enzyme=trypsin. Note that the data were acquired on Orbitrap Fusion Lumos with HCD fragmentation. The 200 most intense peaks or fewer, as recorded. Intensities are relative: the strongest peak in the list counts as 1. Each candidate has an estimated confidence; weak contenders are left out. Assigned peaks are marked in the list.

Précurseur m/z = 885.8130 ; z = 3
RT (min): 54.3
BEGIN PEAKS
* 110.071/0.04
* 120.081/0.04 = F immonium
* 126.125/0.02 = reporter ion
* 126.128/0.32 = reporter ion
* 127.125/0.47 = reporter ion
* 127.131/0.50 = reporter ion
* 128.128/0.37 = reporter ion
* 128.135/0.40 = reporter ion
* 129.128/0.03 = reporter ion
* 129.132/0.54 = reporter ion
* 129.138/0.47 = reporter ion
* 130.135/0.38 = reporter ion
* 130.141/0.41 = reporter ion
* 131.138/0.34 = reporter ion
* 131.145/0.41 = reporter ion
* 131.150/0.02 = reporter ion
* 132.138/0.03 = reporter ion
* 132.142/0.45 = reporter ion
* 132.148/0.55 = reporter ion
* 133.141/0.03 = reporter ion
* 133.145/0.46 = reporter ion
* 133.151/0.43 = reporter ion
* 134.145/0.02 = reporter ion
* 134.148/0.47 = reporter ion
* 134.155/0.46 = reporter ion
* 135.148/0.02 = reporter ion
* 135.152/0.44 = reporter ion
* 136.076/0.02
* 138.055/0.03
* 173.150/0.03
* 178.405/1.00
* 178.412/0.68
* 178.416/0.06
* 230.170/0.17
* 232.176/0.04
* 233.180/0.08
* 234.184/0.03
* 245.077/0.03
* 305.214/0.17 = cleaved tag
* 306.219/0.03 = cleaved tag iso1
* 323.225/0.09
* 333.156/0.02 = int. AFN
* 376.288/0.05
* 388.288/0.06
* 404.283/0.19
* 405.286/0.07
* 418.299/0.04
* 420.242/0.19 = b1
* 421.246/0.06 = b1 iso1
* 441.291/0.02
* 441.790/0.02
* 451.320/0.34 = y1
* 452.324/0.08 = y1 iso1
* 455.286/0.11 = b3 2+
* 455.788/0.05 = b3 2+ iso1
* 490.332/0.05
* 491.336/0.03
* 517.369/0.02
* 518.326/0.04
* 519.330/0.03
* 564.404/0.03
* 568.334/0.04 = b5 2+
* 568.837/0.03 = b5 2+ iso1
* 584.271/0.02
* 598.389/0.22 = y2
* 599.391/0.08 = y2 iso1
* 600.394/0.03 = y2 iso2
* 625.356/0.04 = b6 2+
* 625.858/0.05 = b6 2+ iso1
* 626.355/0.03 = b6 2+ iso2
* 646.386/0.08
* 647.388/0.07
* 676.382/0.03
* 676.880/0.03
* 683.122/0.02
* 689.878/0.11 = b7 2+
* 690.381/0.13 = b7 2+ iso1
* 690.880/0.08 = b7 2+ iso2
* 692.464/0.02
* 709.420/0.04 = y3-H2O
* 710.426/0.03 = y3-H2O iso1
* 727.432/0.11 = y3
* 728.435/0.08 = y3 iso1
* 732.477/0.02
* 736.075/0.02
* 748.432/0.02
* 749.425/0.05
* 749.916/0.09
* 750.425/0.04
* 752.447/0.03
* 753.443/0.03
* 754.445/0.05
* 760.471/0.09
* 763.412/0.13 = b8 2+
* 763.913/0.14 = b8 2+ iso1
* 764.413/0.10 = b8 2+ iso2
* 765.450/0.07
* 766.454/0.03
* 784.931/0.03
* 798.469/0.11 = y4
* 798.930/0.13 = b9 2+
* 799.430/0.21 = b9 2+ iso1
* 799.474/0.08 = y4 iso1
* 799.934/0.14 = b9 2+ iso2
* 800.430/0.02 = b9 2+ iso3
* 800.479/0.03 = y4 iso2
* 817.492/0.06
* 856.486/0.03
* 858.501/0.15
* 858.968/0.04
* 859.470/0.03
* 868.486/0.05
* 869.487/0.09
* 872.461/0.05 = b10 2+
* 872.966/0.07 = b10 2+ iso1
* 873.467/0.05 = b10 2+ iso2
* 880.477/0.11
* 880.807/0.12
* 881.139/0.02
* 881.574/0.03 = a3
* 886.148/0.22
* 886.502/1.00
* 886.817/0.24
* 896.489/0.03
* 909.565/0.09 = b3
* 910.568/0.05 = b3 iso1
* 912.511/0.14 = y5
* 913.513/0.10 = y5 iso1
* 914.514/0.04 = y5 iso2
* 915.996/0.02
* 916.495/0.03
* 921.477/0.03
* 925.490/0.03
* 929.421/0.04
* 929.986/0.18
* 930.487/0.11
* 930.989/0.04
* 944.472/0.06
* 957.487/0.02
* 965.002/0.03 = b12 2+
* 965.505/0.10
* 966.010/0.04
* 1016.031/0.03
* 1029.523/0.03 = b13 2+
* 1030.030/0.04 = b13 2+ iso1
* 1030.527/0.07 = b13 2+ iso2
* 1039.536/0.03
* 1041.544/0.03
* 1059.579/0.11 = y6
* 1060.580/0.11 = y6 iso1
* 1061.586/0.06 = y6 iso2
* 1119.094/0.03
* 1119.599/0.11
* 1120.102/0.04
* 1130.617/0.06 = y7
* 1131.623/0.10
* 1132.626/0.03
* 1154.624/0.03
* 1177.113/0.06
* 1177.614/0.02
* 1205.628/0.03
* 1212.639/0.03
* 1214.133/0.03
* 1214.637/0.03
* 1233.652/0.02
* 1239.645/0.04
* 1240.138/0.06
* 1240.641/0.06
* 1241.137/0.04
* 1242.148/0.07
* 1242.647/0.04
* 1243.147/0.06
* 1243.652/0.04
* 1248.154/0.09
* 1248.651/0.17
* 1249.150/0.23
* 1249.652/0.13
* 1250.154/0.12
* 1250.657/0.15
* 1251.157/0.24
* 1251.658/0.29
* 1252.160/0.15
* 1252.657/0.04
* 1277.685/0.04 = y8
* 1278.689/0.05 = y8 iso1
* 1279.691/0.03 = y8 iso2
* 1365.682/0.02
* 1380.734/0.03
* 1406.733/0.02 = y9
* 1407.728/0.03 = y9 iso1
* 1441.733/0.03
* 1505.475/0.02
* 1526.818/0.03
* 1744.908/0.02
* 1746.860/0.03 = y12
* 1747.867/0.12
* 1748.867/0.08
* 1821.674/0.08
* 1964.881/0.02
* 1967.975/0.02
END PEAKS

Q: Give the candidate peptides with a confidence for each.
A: (tmtpro)-DGK(tmtpro)PENEFAFNAEFK(tmtpro)
Assignment confidence: almost certain, 99%
Also possible: none in contention

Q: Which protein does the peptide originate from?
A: Inorganic pyrophosphatase (PPA1, Q15181), residues 197 to 211.